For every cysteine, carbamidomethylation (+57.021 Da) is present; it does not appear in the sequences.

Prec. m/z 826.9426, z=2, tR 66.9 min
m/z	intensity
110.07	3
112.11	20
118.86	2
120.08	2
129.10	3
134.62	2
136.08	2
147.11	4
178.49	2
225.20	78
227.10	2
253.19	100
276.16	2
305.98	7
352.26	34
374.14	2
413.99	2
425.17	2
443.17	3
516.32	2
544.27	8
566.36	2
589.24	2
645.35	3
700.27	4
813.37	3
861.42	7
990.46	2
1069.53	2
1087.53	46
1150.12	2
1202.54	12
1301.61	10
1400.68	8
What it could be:
1. [+26.0157]-LLVVDPETDEQLQK 80%
Marked peaks:
ion	m/z
a1	112.11
y1-H2O	129.10
y1	147.11
a2	225.20
internal-PE	227.10
b2	253.19
b3	352.26
internal-DPET	443.17
y4	516.32
y9++	544.27
b5	566.36
y5	645.35
internal-PETDEQ	700.27
y7	861.42
y8	990.46
y9-H2O	1069.53
y9	1087.53
y10	1202.54
y11	1301.61
y12	1400.68

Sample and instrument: The analysed material came from Homo sapiens. Protein cleavage by trypsin. MS/MS acquired on Q Exactive HF.